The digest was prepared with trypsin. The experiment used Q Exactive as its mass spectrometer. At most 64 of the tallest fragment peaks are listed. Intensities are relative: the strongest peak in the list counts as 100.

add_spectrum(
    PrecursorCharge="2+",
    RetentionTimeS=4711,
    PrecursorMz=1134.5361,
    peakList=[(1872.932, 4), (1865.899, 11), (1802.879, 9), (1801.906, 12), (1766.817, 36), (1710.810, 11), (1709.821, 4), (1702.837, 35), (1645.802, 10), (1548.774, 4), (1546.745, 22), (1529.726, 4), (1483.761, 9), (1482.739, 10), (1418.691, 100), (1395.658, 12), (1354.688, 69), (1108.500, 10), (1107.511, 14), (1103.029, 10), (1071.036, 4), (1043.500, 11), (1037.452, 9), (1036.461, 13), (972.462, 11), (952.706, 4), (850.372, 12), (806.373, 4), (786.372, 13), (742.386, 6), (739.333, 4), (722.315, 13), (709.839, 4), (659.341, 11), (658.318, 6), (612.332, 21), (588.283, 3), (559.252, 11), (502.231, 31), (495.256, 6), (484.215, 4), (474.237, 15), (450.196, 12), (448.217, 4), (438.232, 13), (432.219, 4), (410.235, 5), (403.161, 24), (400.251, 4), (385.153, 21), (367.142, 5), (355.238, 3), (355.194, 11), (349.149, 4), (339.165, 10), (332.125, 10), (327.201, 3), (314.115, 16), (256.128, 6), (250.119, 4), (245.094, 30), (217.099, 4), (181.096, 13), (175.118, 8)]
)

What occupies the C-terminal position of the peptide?
It is arginine (R).

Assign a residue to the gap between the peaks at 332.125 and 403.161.
Gap 71.036: alanine (A), residue mass 71.037.

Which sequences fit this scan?
M(ox)PSAVGYQPTLATEM(ox)GGLQER
Est. probability: 99%

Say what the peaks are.
1418.691 y13; 1354.688 y13-64; 1766.817 y16; 1702.837 y16-64; 502.231 b5; 245.094 b2; 403.161 b4; 1546.745 y14; 385.153 b4-18; 314.115 b3-18; 474.237 a5; 1107.511 y10; 1036.461 y9; 786.372 b8-64; 181.096 b2-64; 722.315 b7; 438.232 b5-64; 850.372 b8; 1801.906 y17-64; 659.341 y6; 559.252 b6; 1043.500 y10-64; 355.194 internal-PSAV; 1865.899 y17; 339.165 b4-64; 1645.802 y15-64; 1482.739 y14-64; 332.125 b3; 175.118 y1; 495.256 b6-64; 256.128 internal-PSA; 658.318 b7-64; 742.386 y7-64; 1872.932 y18-64; 217.099 a2; 1709.821 y15; 1529.726 y14-17; 448.217 internal-VGYQ; 349.149 internal-GYQ; 709.839 y13^2+; 806.373 y7; 432.219 y3; 484.215 b5-18

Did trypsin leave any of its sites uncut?
No missed cleavages.

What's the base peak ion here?
The peak at m/z 1418.691 belongs to y13, i.e. the last 13 residues (PTLATEMGGLQER), charge 1+.

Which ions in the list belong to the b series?
b2, b3, b4, b5, b6, b7 and b8.

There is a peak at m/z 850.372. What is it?
At m/z 850.372 the ion is b8, which denotes the first 8 residues (MPSAVGYQ), charge 1+.